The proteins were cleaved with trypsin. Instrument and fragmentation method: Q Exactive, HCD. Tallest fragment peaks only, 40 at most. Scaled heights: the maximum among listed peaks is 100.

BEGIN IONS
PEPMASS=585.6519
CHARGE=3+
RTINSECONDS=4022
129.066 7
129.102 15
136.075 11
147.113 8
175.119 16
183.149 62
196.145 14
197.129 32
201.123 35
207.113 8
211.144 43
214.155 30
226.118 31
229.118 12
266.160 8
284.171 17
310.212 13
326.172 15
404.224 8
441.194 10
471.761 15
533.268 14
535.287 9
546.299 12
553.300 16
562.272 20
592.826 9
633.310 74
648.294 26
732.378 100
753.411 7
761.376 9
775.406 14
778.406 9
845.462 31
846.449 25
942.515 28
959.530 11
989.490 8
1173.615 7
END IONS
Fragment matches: 147.113 -> y1; 284.171 -> y2; 775.406 -> y6; 846.449 -> y7; 959.530 -> y8; 592.826 -> y10^2; 129.102 -> y1-H2O; 266.160 -> y2-H2O; 942.515 -> y8-NH3; 471.761 -> y8-NH3^2; 535.287 -> y9-H2O^2; 441.194 -> b4-NH3; 553.300 -> b5-H2O; 778.406 -> b7-H2O; 214.155 -> a2; 136.075 -> Y immonium
Potential peptides: {"QIDTLPQIASQYLHK": "90%"}
Cleavages seen: 6 of 14 | Neutral mass: 1753.934 Da